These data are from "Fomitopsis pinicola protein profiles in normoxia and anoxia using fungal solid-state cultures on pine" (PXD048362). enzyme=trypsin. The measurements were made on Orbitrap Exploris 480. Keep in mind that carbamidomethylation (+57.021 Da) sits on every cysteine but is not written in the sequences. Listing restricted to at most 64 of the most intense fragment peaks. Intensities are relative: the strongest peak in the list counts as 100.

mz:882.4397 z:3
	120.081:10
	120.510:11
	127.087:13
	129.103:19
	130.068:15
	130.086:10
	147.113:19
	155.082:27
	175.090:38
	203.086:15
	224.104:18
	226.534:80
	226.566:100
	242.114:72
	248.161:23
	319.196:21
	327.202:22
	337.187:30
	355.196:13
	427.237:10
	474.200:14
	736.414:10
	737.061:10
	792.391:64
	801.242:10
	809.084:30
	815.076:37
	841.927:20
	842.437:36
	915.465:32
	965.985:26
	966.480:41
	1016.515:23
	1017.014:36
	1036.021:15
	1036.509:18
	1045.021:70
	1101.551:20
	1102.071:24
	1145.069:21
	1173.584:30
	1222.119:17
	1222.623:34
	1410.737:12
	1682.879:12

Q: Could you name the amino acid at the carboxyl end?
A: The residue is lysine (K).

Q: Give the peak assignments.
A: 147.113 y1, 248.161 y2, 319.196 y3, 792.391 y7, 1682.879 y15, 841.927 y15 2+, 915.465 y16 2+, 965.985 y17 2+, 1016.515 y18 2+, 1045.021 y19 2+, 1101.551 y20 2+, 1145.069 y21 2+, 1173.584 y22 2+, 1222.119 y23 2+, 815.076 y23 3+, 203.086 b2, 129.103 y1-H2O, 130.086 y1-NH3, 1036.021 y19-H2O 2+, 1036.509 y19-NH3 2+, 175.090 a2, 127.087 internal-PG-CO, 155.082 internal-PG, 224.104 internal-PGS-H2O, 242.114 internal-PGS, 355.196 internal-PGSL, 474.200 internal-PFND, 120.081 imm F, 966.480 y17 2+ iso1, 1017.014 y18 2+ iso1, 1222.623 y23 2+ iso1

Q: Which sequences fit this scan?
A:
* MAPGSLGTTFPDRPSPIQPFNDATK 99%